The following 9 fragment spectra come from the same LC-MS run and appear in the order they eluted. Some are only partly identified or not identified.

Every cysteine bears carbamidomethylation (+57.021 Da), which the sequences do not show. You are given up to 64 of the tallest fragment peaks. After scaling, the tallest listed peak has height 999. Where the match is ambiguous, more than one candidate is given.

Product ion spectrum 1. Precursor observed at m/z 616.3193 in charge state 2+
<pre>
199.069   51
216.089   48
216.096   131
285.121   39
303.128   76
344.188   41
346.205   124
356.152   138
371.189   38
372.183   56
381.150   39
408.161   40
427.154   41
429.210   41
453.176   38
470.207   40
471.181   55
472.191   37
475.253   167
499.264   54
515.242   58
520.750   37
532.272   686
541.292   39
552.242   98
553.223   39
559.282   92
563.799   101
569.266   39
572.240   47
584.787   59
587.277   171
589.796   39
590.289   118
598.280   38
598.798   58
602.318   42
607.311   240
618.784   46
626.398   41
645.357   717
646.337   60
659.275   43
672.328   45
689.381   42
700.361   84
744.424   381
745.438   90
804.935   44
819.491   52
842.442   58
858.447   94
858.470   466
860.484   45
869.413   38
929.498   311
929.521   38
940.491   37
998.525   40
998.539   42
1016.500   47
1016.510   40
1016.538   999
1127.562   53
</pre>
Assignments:
199.07: b2-NH3
216.10: b2
285.12: b3-H2O
303.13: b3
346.21: y3
356.15: b4-H2O
371.19: internal-LGEA
470.21: b5-H2O
471.18: b5-NH3
475.25: y4
515.24: y5-NH3
532.27: y5
559.28: a6
563.80: y11-H2O²⁺
569.27: b6-H2O
587.28: b6
607.31: parent-H2O²⁺
645.36: y6
700.36: b7
744.42: y7
858.47: y8
869.41: b9-NH3
929.50: y9
998.53: y10-H2O
1016.54: y10
1127.56: y11-NH3
Candidate: SQSANVLGEAQK
Assignment confidence: high

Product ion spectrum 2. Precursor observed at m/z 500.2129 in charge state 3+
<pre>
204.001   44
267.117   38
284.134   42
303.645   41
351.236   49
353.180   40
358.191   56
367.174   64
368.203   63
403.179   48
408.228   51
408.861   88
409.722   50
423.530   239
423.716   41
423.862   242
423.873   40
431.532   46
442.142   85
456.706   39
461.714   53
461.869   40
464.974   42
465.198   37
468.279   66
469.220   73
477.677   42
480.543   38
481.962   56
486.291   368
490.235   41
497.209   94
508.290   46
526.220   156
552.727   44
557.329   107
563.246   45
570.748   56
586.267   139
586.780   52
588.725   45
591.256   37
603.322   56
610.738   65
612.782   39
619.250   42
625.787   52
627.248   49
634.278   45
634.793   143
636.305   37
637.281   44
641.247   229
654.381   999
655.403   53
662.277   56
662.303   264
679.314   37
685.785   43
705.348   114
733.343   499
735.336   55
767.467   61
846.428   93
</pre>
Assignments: none
Candidate: unknown

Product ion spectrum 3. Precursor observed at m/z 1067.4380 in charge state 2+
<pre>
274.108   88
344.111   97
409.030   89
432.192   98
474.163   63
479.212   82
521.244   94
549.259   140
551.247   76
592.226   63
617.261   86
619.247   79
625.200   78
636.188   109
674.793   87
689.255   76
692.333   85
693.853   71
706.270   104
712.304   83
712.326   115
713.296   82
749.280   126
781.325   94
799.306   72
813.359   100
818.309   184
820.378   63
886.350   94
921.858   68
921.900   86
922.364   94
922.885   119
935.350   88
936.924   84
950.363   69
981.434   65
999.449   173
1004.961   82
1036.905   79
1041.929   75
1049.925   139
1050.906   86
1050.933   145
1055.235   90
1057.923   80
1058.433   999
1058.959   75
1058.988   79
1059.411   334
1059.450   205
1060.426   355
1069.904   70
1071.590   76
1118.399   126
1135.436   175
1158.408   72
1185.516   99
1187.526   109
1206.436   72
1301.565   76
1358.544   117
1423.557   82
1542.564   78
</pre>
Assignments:
549.26: y5
592.23: b5
689.26: b6-NH3
706.27: b6
712.30: y6
813.36: y7
886.35: y16²⁺
921.86: y17²⁺
922.36: y17²⁺+i
981.43: y8-H2O
999.45: y8
1058.43: parent-H2O²⁺
1118.40: b11-NH3
1135.44: b11
1185.52: y10
Candidate: QYANDNGADGEWTYDDATK
Assignment confidence: medium

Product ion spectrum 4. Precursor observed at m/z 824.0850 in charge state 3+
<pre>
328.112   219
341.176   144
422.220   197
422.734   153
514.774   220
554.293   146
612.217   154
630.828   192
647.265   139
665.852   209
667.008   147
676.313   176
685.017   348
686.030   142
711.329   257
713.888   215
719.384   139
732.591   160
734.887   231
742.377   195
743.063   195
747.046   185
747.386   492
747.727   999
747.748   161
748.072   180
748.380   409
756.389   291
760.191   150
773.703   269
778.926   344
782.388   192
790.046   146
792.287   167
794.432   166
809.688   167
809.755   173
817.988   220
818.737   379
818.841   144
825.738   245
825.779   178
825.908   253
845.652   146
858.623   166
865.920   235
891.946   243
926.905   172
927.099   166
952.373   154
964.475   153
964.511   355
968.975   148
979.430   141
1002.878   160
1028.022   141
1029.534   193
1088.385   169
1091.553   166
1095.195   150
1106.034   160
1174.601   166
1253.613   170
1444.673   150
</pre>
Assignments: none
Candidate: unassigned

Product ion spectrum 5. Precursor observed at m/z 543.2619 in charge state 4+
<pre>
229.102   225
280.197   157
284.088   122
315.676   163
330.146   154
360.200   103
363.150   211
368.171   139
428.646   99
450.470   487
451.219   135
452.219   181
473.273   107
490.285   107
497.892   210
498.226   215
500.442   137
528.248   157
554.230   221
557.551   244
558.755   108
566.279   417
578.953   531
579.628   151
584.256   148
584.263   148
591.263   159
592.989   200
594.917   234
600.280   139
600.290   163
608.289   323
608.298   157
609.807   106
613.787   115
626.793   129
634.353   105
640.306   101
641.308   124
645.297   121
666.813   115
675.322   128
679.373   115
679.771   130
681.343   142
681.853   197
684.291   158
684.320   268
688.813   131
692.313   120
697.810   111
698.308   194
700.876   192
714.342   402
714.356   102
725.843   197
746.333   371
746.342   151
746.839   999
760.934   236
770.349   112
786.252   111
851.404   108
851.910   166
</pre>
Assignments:
450.47: y15⁴⁺
451.22: b4-H2O
497.89: y12³⁺
498.23: y12³⁺+i
566.28: b5
600.29: y15³⁺
608.30: y10-CH4SO²⁺
640.31: y10²⁺
679.37: b6
688.81: y11-H2O²⁺
697.81: y11²⁺
714.34: y12-CH4SO²⁺
746.33: y12²⁺
851.40: y14²⁺
851.91: y14²⁺+i
Candidate: ELEPPIPDVGEYHM(+15.99)DTRR
Assignment confidence: very low

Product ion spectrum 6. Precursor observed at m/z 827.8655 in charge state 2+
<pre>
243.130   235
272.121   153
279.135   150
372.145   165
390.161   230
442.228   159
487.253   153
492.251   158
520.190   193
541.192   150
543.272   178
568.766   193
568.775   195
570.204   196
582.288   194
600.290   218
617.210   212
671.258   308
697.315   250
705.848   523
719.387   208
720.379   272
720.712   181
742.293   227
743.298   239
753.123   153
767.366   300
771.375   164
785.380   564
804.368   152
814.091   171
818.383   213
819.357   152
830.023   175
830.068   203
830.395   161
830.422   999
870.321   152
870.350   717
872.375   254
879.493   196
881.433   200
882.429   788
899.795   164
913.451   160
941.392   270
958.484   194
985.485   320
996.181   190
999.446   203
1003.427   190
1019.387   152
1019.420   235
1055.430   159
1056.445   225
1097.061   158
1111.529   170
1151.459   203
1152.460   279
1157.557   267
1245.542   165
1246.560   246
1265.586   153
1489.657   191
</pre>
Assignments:
272.12: internal-SSP
279.14: y2
372.15: b5-H2O
390.16: b5
570.20: y4
582.29: b7-H2O
600.29: b7
671.26: y5
697.32: b8-NH3
742.29: y6
767.37: b9-H2O
785.38: b9
819.36: parent-NH3²⁺
870.35: y8
913.45: b11
941.39: y9
1055.43: y10
1245.54: b14
1265.59: y12
1489.66: b16
Candidate: AGSSSPLNAGAATCMLM(+15.99)
Assignment confidence: fairly high
Competing matches: AGSSSPLNAGAATCM(+15.99)LM (very low)
The site of the modification is ambiguous.

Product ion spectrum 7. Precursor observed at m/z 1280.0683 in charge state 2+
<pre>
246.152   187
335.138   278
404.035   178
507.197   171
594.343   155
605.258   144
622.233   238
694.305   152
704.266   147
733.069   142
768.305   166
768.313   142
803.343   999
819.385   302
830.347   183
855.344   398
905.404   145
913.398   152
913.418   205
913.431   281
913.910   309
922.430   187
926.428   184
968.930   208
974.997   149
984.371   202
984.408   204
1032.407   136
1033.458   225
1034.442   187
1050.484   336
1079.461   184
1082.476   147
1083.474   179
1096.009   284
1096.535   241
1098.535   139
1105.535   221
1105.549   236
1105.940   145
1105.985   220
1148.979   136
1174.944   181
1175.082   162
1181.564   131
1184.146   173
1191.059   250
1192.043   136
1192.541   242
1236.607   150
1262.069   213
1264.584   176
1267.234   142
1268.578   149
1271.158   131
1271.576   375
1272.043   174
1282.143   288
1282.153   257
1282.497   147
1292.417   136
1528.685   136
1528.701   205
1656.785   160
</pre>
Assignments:
507.20: y4
704.27: b5
768.31: y6
803.34: b6
819.39: y15-H2O²⁺
855.34: y7
1082.48: y9
1083.47: y9+i
1096.01: b19-H2O²⁺
1191.06: b21²⁺
1268.58: y11
1271.58: parent-NH3²⁺
Candidate: EYTCKVTQGTTSVVQSFNRGDC with a sodium ion in place of a proton (+21.982 Da) (unlocalised)
Assignment confidence: low

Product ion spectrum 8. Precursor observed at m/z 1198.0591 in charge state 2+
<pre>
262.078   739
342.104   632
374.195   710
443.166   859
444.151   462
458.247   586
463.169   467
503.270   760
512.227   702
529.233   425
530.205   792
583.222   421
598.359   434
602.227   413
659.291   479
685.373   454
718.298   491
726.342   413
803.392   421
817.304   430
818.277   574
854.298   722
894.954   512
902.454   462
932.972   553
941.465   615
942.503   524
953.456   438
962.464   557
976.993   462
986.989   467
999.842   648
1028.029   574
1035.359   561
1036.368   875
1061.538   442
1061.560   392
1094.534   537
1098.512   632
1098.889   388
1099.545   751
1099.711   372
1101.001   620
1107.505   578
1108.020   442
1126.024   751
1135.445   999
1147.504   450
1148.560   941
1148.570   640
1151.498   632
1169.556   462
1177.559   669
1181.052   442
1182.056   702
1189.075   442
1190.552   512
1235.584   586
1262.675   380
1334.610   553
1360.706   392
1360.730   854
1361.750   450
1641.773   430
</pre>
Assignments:
443.17: y3
583.22: y5-H2O
817.30: y7
976.99: b19²⁺
1035.36: y9
1061.56: b10
1098.51: b21-H2O²⁺
1107.51: b21²⁺
1189.08: parent-H2O²⁺
1360.73: b13
Candidate: STGKPTLYNVSLVMSDTASTCY
Assignment confidence: low

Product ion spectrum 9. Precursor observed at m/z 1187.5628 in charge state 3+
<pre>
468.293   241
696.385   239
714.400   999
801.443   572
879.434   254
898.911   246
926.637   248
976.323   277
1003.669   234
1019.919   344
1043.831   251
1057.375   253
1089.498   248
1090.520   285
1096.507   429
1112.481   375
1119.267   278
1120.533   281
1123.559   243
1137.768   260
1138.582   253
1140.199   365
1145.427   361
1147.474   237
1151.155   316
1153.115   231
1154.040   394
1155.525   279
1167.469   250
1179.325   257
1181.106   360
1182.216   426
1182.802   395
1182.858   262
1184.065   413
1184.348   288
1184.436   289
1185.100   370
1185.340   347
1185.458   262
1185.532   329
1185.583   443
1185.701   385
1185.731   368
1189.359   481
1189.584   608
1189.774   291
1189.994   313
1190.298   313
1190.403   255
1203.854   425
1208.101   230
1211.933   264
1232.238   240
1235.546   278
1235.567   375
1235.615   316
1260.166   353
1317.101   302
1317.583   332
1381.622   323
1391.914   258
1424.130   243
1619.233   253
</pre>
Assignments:
696.39: b7-H2O
714.40: b7
801.44: b8
1096.51: y19²⁺
1424.13: y25²⁺
Candidate: IIATSDISGAYYNPEGLDIDEM(+15.99)FAYISDPAHR
Assignment confidence: very low

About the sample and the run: Sample source (organism): Candidatus Lokiarchaeum ossiferum. Mild formaldehyde crosslinking, detergent lysis, anti-Lokiactin or IgG magnetic-bead IP; on-bead LysC/trypsin digestion, C18 StageTips; nanoLC (Aurora C18, 60 min gradient) on timsTOF HT in DDA-PASEF mode; FragPipe label-free quantification. Sample conditions: material: formaldehyde-crosslinked cell lysate; treatment: anti-Lokiactin antibody pull-down; extract: immunoprecipitation, on-bead digest. The peptides come from proteins digested with trypsin. MS/MS acquired on timsTOF HT.